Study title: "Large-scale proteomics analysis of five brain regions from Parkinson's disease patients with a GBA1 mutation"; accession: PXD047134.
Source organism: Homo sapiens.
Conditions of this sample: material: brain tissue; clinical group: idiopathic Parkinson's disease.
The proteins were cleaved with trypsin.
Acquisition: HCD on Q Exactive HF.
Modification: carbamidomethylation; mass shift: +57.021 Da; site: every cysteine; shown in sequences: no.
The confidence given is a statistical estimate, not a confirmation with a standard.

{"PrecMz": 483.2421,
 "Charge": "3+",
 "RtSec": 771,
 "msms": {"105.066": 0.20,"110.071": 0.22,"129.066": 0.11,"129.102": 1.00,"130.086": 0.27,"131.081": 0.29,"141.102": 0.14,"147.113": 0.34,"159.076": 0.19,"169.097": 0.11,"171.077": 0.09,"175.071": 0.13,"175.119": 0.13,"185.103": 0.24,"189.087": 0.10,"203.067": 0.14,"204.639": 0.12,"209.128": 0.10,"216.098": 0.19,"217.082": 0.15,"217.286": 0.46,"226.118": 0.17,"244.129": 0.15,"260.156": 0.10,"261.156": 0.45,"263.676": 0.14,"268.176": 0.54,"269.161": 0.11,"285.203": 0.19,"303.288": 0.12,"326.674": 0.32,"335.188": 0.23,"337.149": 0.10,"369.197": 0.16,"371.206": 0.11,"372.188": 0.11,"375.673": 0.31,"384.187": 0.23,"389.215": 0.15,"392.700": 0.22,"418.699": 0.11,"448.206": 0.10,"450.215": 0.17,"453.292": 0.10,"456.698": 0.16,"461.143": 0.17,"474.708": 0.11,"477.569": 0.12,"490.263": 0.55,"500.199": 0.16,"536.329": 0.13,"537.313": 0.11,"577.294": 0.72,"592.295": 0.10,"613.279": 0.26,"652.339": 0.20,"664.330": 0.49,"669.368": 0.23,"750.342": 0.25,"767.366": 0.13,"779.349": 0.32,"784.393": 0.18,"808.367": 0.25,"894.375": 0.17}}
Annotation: 129.102 (y1-H2O) | 130.086 (y1-NH3) | 131.081 (y2^2) | 141.102 (internal-PA-CO) | 147.113 (y1) | 169.097 (internal-PA) | 171.077 (internal-ST-H2O) | 175.071 (internal-SS) | 189.087 (internal-ST) | 203.067 (internal-DS) | 217.082 (internal-TD) | 244.129 (y2-NH3) | 261.156 (y2) | 268.176 (b2-NH3) | 269.161 (b5-NH3^2) | 285.203 (b2) | 326.674 (b6-NH3^2) | 335.188 (b6^2) | 371.206 (y3-H2O) | 372.188 (y3-NH3) | 384.187 (b7-NH3^2) | 389.215 (y3) | 392.700 (b7^2) | 453.292 (b4) | 477.569 (prec-NH3^3) | 490.263 (y4) | 500.199 (internal-PATDD) | 536.329 (b5-H2O) | 537.313 (b5-NH3) | 577.294 (y5) | 652.339 (b6-NH3) | 664.330 (y6) | 669.368 (b6) | 767.366 (b7-NH3) | 779.349 (y7) | 784.393 (b7) | 894.375 (y8)
Matches:
* KRPATDDSSTQNK, 99%
Modifications: none
Molecular formula: C57H98N20O24
Calculated monoisotopic mass: 1446.7063 Da
Precursor mass error: -1.3 ppm
Explained intensity: 66%
Bonds covered: 10 of 12
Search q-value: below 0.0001
Source protein: Cyclin-dependent kinase inhibitor 1B (CDKN1B, P46527)
Protein positions: 153-165
Species: Homo sapiens
Precursor neutral mass: 1446.704 Da
Order not shown by the fragments: K1-R2, P3-A4